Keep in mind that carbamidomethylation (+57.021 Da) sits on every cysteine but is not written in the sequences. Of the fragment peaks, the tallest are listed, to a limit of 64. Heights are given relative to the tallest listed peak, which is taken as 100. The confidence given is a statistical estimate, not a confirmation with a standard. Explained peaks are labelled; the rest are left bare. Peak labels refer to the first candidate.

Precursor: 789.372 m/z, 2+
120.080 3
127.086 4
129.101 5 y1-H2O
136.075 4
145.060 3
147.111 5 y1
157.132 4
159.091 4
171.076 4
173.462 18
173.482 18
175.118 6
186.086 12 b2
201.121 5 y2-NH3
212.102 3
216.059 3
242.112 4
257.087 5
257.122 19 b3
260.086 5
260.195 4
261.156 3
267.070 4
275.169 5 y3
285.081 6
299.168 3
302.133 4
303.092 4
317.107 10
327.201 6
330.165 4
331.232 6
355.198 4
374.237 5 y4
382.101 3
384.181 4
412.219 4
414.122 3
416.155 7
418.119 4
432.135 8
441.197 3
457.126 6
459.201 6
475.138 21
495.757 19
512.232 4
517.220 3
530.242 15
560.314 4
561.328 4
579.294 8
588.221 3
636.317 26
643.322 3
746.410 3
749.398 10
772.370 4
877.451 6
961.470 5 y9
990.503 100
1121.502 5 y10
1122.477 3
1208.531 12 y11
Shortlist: {"ANALSCGECIQVGAK": "90%"}
PTMs: only the fixed ones | Chemical formula: C63H108N20O23S2 | Explained intensity: 15% | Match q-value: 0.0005 | Neutral mass: 1576.729 Da | Stretches of unproven order: A1-N2, G7-Q11, G13-A14

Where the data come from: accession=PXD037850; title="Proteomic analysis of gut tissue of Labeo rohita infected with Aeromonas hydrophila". Source organism: Labeo rohita. Sample details: material: intestine tissue; treatment: vehicle (PBS injection); time: 48 hours post infection. The proteins underwent trypsin digestion. Acquisition: HCD on Orbitrap Fusion.